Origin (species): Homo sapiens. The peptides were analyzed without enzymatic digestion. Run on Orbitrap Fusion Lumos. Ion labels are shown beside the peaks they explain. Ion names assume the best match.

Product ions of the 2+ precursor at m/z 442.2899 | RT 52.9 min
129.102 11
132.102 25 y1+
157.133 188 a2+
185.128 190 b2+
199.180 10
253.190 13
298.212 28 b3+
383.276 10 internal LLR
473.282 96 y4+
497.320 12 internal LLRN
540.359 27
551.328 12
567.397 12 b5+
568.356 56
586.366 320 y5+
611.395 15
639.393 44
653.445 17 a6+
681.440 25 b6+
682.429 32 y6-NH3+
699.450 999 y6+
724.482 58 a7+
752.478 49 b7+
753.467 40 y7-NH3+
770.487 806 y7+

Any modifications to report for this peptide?
No, none.

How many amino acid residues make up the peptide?
8 residues.

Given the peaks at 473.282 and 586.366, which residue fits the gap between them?
Observed difference: 113.084. Matching residue: leucine or isoleucine (L/I). Residue mass: 113.084.

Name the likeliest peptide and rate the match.
IALLRNAL
Confidence in the match: very high, 99%

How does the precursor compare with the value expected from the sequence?
Against the calculated m/z of 442.2898, the error is +0.2 ppm.

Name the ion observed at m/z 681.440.
The ion b6+ gives the peak at m/z 681.440; it corresponds to the first 6 residues (IALLRN), charge 1+.